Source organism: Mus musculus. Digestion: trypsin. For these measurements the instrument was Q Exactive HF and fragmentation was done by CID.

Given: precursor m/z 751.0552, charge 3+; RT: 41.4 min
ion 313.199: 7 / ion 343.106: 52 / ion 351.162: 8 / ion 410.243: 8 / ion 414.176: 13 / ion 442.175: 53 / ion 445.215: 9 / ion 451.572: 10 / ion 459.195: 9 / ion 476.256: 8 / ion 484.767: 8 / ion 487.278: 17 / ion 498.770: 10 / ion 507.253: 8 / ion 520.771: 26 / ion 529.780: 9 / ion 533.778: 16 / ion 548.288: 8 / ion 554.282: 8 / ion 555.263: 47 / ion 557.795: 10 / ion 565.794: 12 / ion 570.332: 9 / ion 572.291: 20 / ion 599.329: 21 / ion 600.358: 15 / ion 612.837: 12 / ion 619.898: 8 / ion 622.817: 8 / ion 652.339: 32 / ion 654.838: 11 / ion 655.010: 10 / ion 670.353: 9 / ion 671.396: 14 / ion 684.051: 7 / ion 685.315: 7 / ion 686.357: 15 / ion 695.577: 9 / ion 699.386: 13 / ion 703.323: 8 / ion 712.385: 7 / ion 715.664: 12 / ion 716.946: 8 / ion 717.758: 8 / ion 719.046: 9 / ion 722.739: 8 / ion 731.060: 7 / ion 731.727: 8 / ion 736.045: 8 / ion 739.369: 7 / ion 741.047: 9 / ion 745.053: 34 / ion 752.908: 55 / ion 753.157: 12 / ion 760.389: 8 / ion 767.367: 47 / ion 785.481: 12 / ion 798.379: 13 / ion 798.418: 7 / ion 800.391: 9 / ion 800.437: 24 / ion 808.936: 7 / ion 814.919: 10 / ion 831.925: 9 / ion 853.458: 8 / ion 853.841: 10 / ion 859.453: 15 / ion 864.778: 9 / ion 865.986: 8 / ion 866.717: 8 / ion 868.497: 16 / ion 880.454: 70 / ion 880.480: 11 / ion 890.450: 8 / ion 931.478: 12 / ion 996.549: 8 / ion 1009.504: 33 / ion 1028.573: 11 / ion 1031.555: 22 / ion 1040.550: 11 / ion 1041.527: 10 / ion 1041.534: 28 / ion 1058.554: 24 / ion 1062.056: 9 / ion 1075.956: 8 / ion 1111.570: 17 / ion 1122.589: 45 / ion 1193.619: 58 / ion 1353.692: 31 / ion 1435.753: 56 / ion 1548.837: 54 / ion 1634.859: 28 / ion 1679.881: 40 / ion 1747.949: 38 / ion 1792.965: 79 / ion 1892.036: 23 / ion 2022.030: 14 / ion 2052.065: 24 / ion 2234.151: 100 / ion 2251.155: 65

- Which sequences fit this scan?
    QAC[Carbamidomethyl]VLMIK[Glutaryl]ALELDSNLYR - 90%

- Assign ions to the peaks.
  1792.965: y14, 880.454: y7, 2251.155: parent, 1193.619: y10, 1435.753: y11, 1548.837: y12, 442.175: b4-NH3, 343.106: b3-NH3, 555.263: b5-NH3, 767.367: y6, 1122.589: y9, 1679.881: y13, 745.053: parent-H2O+++, 1009.504: y8, 652.339: y5, 1353.692: b11-H2O, 520.771: b8-H2O++, 2052.065: y16, 1058.554: b8, 1892.036: y15, 572.291: b5, 1111.570: b9-H2O, 686.357: b11++, 612.837: b10-H2O++, 1041.527: b8-NH3, 831.925: y13-NH3++, 529.780: b8++, 1062.056: y17++, 554.282: b5-H2O, 548.288: y4-NH3, 703.323: b6, 685.315: b6-H2O

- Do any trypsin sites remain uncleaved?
  None present.